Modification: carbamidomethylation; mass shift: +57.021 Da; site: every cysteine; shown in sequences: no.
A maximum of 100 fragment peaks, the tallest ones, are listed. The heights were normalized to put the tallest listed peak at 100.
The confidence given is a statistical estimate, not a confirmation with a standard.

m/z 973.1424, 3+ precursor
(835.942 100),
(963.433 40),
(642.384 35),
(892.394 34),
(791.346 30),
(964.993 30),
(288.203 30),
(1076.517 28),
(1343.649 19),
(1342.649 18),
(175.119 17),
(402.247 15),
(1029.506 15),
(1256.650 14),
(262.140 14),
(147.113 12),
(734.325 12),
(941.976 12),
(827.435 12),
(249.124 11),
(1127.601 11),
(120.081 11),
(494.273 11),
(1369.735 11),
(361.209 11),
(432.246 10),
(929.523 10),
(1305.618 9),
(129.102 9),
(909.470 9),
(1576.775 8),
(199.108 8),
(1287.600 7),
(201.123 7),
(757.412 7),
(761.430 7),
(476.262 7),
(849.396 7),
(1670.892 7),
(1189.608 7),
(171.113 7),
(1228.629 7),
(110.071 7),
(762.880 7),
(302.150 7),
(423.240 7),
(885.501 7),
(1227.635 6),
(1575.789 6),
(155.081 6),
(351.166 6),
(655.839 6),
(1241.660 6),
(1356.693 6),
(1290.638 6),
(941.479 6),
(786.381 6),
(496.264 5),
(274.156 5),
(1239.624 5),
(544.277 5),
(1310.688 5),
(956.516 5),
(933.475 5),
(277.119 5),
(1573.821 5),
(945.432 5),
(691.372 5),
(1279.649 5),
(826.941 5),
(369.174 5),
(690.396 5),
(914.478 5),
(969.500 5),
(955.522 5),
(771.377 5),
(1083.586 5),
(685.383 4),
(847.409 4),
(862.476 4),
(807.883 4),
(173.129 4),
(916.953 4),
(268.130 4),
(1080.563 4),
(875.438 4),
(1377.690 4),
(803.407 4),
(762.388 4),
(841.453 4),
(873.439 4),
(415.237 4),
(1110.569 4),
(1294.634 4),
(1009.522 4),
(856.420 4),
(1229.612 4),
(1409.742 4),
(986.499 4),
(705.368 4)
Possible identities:
1) AIHTAPVATM[+15.9949]AFDPTSTLLATGGCDGAVR: 0.99
Modifications: oxidation on M10
Chemical formula: C124H201N35O42S2
Precursor error: -1.9 ppm
Bond coverage: 19 of 28
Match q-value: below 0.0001
From protein: Transducin beta-like protein 3 (TBL3, Q12788)
Organism: Homo sapiens
Observed mass: 2916.405 Da
Residues the ladder does not order: A1-T4, P6-V7, P14-T15, G23-D25, G26-V28
Fragment assignments: y10 = 963.43 | y9 = 892.39 | y8 = 791.35 | y11 = 1076.52 | b13 M+1 = 1343.65 | b13 = 1342.65 | y1 = 175.12 | y4 = 402.25 | y7 = 734.33 | imm(F) = 120.08 | b5 = 494.27 | b8 = 761.43 | b5-18 = 476.26 | y12 = 1189.61 | b12 M+1 = 1228.63 | imm(H) = 110.07 | b4 = 423.24 | b12 = 1227.64 | y16 = 1575.79 | y13 = 1290.64 | b10-18^2 = 496.26 | y10-18 = 945.43 | b7 = 690.40 | b9 = 862.48 | b11 = 1080.56 | y14 = 1377.69 | b10 = 1009.52

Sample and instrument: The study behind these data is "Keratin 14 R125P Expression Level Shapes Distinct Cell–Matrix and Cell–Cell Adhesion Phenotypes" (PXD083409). This sample is of Homo sapiens origin. The peptides result from digestion with trypsin. Source instrument: Q Exactive HF.